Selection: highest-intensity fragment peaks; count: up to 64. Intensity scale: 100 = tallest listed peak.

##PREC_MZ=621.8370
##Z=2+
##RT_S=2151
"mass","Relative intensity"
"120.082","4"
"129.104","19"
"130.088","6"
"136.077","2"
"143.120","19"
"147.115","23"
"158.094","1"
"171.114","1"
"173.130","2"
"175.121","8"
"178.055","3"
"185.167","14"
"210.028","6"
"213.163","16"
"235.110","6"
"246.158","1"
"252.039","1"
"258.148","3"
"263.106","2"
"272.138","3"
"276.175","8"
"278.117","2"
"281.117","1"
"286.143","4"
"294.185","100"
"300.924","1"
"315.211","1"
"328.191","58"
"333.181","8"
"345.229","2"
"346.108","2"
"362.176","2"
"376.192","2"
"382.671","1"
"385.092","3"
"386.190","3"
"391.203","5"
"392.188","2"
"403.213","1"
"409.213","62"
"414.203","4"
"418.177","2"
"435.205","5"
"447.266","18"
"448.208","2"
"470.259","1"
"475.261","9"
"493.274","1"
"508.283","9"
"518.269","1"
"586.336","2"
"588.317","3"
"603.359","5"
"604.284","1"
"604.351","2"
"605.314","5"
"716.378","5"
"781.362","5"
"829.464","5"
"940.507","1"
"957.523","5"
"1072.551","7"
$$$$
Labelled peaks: 175.121 [y1], 246.158 [y2], 345.229 [y3], 588.317 [y5], 716.378 [y6], 829.464 [y7], 957.523 [y8], 1072.551 [y9], 171.114 [b1], 286.143 [b2], 414.203 [b3], 158.094 [y1-NH3], 470.259 [y8-H2O²⁺], 143.120 [a1], 258.148 [a2]
Leading candidate: (cam)-IDQLQNEVAR
Posterior probability: 40%
Lower-ranked matches: anything else (60%)
Neutral mass: 1241.659 Da

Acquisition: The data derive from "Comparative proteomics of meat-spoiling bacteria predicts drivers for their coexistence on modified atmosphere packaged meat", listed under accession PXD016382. The sample: material: bacterial cells; medium: meat simulation medium; time: exponential growth phase. The proteins were cleaved with trypsin. Precursors were fragmented using HCD; instrument: Q Exactive HF-X.